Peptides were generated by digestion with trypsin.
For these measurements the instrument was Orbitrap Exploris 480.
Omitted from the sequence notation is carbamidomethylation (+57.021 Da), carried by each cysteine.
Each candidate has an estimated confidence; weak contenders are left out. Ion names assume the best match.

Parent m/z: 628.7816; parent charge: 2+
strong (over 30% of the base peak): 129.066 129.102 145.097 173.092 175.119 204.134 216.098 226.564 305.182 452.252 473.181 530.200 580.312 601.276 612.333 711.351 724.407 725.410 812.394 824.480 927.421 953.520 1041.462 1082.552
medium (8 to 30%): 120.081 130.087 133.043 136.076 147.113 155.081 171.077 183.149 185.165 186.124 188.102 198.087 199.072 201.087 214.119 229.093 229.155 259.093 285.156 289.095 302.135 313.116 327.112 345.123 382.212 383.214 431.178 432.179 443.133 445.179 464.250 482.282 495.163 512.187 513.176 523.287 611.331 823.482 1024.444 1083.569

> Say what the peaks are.
147.113  y1
204.134  y2
305.182  y3
452.252  y4
523.287  y5
580.312  y6
711.351  y7
812.394  y8
927.421  y9
1041.462  y10
216.098  b2
129.102  y1-H2O
130.087  y1-NH3
186.124  y2-H2O
1024.444  y10-NH3
198.087  b2-H2O
199.072  b2-NH3
313.116  b3-NH3
188.102  a2
120.081  F immonium

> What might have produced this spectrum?
TNNDTMGAFTGK (0.99)